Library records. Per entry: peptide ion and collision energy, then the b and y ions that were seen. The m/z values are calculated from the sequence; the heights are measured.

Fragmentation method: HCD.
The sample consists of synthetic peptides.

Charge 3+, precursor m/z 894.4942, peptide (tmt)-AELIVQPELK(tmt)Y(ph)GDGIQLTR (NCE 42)
#1 175.119|27 y1
#2 276.167|9 y2
#3 301.207|25 b1
#4 389.251|7 y3
#5 430.250|86 b2
#6 517.309|7 y4
#7 543.334|100 b3
#8 630.393|2 y5
#9 656.418|86 b4
#10 687.415|83 y6
#11 755.486|39 b5
#12 786.921|3 y11^2
#13 790.495|4 b10^2
#14 802.442|3 y7
#15 859.463|8 y8
#16 883.545|24 b6
#17 899.969|6 y13^2
#18 998.034|4 b13^2
#19 1026.545|2 b14^2
#20 1102.493|4 y9
#21 1109.640|3 b8
#22 1798.930|3 y13

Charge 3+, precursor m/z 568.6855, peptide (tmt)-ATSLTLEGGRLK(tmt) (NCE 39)
#1 301.207|21 b1
#2 351.745|3 y4^2
#3 376.276|48 y1
#4 380.256|100 y5^2
#5 402.255|13 b2
#6 444.777|4 y6^2
#7 489.287|27 b3
#8 489.360|37 y2
#9 501.319|4 y7^2
#10 551.843|8 y8^2
#11 602.371|41 b4
#12 608.348|18 b10^2
#13 651.901|15 y10^2
#14 664.890|4 b11^2
#15 702.425|35 y11^2
#16 703.419|61 b5
#17 759.504|10 y5
#18 816.503|15 b6
#19 888.546|8 y6
#20 945.545|17 b7
#21 1001.630|7 y7
#22 1059.588|3 b9
#23 1102.678|8 y8
#24 1215.762|1 y9
#25 1302.794|3 y10

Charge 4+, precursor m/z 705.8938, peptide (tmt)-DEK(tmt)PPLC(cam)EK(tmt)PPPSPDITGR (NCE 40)
#1 175.119|28 y1
#2 232.140|5 y2
#3 329.680|4 y6^2
#4 333.188|10 y3
#5 345.197|35 b1
#6 416.252|31 b3^2
#7 421.722|5 y8^2
#8 446.272|77 y4
#9 464.779|21 b4^2
#10 465.272|7 y11^3
#11 470.248|28 y9^2
#12 474.240|31 b2
#13 518.775|7 y10^2
#14 561.299|8 y5
#15 569.847|21 b6^2
#16 595.678|44 b9^3
#17 628.029|17 b10^3
#18 649.863|13 b7^2
#19 658.352|34 y6
#20 660.379|4 b11^3
#21 664.026|3 y16^3
#22 697.404|9 y11^2
#23 714.384|22 b8^2
#24 721.741|7 b13^3
#25 745.384|17 y7
#26 792.434|12 b15^3
#27 826.126|3 y18^3
#28 831.498|28 b3
#29 841.940|5 y13^2
#30 842.437|61 y8
#31 882.819|3 b18^3
#32 893.013|16 b9^2
#33 898.482|2 y14^2
#34 928.550|5 b4
#35 939.489|65 y9
#36 947.009|6 y15^2
#37 995.535|15 y16^2
#38 1036.542|100 y10
#39 1138.687|5 b6
#40 1393.800|3 y11
#41 1427.760|7 b8
#42 1682.873|3 y13